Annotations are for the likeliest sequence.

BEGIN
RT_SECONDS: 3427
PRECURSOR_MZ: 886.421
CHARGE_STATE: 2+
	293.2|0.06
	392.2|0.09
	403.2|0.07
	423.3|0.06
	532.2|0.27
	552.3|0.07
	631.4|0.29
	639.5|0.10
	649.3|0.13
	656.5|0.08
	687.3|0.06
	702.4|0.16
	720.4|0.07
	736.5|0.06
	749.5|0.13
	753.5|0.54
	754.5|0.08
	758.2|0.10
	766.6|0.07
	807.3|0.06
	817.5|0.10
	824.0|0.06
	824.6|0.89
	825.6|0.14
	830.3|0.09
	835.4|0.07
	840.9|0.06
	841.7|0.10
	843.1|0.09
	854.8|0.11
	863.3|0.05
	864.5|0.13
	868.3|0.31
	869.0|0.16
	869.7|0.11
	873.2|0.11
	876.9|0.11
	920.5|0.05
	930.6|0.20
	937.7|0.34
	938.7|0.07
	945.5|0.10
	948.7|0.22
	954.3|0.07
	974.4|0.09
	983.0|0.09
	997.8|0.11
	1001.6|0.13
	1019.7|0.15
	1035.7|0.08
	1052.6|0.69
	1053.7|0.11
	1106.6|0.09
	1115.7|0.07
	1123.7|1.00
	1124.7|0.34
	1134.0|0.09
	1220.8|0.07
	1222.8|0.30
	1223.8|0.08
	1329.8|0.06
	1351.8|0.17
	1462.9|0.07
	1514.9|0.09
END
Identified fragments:
423.3 → y3
552.3 → y4
639.5 → y5
753.5 → y6
824.6 → y7
937.7 → y8
1052.6 → y9
1123.7 → y10
1222.8 → y11
1351.8 → y12
1514.9 → y13
758.2 → y13(2+)
649.3 → b5
720.4 → b6
835.4 → b7
948.7 → b8
1019.7 → b9
1220.8 → b11
1462.9 → b13
293.2 → y2-NH3
736.5 → y6-NH3
1035.7 → y9-NH3
1106.6 → y10-NH3
403.2 → b3-H2O
532.2 → b4-H2O
631.4 → b5-H2O
702.4 → b6-H2O
817.5 → b7-H2O
930.6 → b8-H2O
1001.6 → b9-H2O
1115.7 → b10-H2O
754.5 → y6 iso1
825.6 → y7 iso1
938.7 → y8 iso1
1053.7 → y9 iso1
1124.7 → y10 iso1
1223.8 → y11 iso1
Candidates: {"EQYEVADIANSEIYK": 0.99}
Theoretical neutral mass: 1770.8312 Da
Source protein: Uncharacterized protein (SAMN02745229_03863, A0A1M6F7G9)
Neutral mass: 1770.827 Da

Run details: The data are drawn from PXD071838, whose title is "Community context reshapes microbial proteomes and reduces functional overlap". Cleaved with trypsin. Precursors were fragmented using CID. Fragments were measured at unit resolution, so match them within 0.5 m/z.